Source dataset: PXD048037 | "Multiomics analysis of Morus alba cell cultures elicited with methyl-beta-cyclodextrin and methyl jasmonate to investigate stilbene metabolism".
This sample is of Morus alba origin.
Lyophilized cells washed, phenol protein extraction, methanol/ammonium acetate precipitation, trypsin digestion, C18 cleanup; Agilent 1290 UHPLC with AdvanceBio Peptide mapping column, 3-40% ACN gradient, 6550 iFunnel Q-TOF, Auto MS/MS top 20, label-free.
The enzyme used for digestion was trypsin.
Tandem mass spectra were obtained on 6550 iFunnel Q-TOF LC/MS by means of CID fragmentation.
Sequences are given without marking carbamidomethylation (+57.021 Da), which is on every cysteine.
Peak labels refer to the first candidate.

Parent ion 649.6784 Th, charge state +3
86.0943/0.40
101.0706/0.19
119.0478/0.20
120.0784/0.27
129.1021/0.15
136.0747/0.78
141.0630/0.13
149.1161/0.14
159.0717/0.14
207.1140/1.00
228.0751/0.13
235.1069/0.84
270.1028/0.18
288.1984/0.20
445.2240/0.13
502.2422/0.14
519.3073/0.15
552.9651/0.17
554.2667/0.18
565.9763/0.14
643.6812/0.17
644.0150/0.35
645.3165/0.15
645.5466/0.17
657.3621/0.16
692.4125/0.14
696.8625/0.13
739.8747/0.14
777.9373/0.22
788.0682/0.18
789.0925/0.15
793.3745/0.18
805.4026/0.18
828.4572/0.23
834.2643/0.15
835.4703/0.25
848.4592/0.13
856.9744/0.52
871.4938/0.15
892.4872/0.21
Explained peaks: 777.9373 (y13++), 828.4572 (y14++), 856.9744 (y15++), 892.4872 (y16++), 235.1069 (b2), 848.4592 (y15-NH3++), 207.1140 (a2), 643.6812 (precursor-H2O+++), 86.0943 (imm L/I), 120.0784 (imm F), 136.0747 (imm Y), 644.0150 (precursor-H2O+++ isotope)
Best candidate: YAGTELEFNGAKHLILK(carb), very low; else YAGTELEFNGAK(carb)HLILK, very low